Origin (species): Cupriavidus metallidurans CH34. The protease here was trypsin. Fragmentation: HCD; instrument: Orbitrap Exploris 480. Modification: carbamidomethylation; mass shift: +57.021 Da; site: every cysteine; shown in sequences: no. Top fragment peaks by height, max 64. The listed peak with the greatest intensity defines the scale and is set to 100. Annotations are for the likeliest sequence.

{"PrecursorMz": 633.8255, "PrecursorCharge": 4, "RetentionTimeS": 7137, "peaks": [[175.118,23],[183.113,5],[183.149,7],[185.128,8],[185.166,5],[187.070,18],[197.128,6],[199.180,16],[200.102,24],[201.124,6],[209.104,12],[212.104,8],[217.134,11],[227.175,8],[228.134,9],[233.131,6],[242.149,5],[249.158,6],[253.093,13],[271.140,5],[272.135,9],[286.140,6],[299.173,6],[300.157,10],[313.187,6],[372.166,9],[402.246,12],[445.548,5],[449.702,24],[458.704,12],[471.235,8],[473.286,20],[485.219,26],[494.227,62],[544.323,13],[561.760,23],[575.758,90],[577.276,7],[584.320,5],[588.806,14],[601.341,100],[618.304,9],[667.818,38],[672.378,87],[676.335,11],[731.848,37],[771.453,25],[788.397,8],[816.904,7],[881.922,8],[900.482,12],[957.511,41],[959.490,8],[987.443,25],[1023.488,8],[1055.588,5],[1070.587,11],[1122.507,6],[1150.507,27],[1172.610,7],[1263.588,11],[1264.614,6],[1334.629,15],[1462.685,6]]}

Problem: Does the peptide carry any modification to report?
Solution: No modification to report.

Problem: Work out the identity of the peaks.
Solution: y1 at 175.118, int(LA) at 185.128, int(EG) at 187.070, int(AQ) at 200.102, int(LN) at 228.134, int(QI) at 242.149, int(AGAA) at 271.140, y2-NH3 at 272.135, int(GEV) at 286.140, int(QIG) at 299.173, int(IGE) at 300.157, int(LAQ) at 313.187, y3 at 402.246, b12+++ at 445.548, b8-H2O++ at 449.702, b8++ at 458.704, y4 at 473.286, b9-H2O++ at 485.219, b9++ at 494.227, y5 at 544.323, b10++ at 575.758, y6-NH3 at 584.320, y6 at 601.341, b12++ at 667.818, y7 at 672.378, b13++ at 731.848, y8 at 771.453, b14++ at 788.397, b15++ at 816.904, y9 at 900.482, y10 at 957.511, b9 at 987.443, y11 at 1070.587, a10 at 1122.507, b10 at 1150.507, b11 at 1263.588, b12 at 1334.629, b13 at 1462.685

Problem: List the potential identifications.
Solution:
#1 RFHEGMGTAYLAQIGEVAGAALNR - near certain

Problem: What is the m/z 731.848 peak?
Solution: Ion b13++ is the peak at m/z 731.848: the first 13 residues (RFHEGMGTAYLAQ), charge 2+.